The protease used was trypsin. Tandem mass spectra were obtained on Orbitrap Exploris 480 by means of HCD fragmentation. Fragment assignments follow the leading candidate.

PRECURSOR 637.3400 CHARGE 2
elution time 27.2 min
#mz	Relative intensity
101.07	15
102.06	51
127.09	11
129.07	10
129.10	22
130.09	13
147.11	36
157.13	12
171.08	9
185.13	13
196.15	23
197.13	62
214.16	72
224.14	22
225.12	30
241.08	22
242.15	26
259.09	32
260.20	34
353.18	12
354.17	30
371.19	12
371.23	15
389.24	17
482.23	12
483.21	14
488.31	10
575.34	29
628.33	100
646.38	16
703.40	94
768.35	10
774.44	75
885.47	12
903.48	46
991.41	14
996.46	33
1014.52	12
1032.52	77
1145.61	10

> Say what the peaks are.
y1 at 147.11; y2 at 260.20; y3 at 389.24; y4 at 488.31; y5 at 575.34; y6 at 646.38; y7 at 703.40; y8 at 774.44; y9 at 903.48; y10 at 1032.52; y11 at 1145.61; b2 at 242.15; b3 at 371.19; y1-H2O at 129.10; y1-NH3 at 130.09; y3-H2O at 371.23; y9-H2O at 885.47; y10-H2O at 1014.52; b2-H2O at 224.14; b2-NH3 at 225.12; b3-H2O at 353.18; b3-NH3 at 354.17; b4-H2O at 482.23; b4-NH3 at 483.21; b8-H2O at 768.35; b10-H2O at 996.46; a1 at 101.07; a2 at 214.16; precursor-H2O^2 at 628.33; int AG at 129.07; int EE-H2O at 241.08; int EE at 259.09; imm. E at 102.06

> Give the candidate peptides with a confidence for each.
QLEEAGASVEIK
Assignment confidence: 0.99

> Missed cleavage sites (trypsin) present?
Zero.